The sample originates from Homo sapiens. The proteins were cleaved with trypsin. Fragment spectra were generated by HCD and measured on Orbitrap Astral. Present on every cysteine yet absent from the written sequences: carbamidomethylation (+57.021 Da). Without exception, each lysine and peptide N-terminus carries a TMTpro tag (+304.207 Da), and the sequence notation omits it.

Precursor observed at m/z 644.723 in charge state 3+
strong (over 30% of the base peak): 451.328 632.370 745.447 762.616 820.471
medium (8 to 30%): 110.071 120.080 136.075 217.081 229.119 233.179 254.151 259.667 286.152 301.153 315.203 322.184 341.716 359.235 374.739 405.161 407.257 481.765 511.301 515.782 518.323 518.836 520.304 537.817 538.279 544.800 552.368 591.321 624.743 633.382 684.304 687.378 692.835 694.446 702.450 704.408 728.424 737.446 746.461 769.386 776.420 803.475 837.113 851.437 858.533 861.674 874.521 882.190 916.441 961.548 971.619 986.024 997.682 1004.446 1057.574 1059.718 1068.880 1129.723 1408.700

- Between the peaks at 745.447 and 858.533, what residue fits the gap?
  The step is 113.086; leucine or isoleucine (L/I) has residue mass 113.084 and matches it.

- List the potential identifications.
  VNNILISAVLPTAFR 99%

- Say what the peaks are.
  m/z 322.184: y2
m/z 591.321: y5
m/z 704.408: y6
m/z 803.475: y7
m/z 874.521: y8
m/z 961.548: y9
m/z 537.817: y10++
m/z 518.323: b2
m/z 632.370: b3
m/z 745.447: b4
m/z 858.533: b5
m/z 971.619: b6
m/z 687.378: y6-NH3
m/z 728.424: b4-NH3
m/z 120.080: imm F